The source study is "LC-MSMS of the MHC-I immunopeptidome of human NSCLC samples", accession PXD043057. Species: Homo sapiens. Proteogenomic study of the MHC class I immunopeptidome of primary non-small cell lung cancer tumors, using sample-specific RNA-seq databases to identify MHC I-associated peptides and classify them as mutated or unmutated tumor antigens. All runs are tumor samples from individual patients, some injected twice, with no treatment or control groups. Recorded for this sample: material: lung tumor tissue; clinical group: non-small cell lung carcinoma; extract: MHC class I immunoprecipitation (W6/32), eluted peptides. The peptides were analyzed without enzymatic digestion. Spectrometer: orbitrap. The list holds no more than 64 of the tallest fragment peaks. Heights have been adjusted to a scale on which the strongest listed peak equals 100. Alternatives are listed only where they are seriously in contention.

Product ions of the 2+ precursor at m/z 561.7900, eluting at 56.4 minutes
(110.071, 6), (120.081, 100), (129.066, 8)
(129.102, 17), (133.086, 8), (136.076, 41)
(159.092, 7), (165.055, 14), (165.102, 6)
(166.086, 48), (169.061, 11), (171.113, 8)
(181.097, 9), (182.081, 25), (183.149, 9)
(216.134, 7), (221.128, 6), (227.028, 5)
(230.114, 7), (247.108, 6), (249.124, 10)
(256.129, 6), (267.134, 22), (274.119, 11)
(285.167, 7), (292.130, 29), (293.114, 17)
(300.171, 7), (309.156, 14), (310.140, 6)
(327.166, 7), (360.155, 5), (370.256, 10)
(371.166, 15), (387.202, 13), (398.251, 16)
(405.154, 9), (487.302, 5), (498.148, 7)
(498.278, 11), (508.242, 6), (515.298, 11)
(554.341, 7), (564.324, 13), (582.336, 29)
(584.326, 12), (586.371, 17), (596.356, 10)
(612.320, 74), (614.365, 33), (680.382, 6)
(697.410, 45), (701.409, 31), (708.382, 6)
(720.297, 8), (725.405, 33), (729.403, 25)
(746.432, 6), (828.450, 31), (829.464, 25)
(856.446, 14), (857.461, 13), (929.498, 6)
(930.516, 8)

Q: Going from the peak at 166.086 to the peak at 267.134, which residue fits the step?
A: The step is 101.048; threonine (T) has residue mass 101.048 and matches it.

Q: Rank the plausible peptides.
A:
- RQVNNLMTF	0.99

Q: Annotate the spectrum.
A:
166.086 → y1
267.134 → y2
285.167 → b2
498.278 → b4
612.320 → b5
725.405 → b6
856.446 → b7
249.124 → y2-H2O
708.382 → b6-NH3
584.326 → a5
697.410 → a6
828.450 → a7
120.081 → F immonium
Another precursor seems to contribute: RQLPSFQTF (2+, m/z 562.30): b3 398.251, b5 582.336, b6 729.403, b7 857.461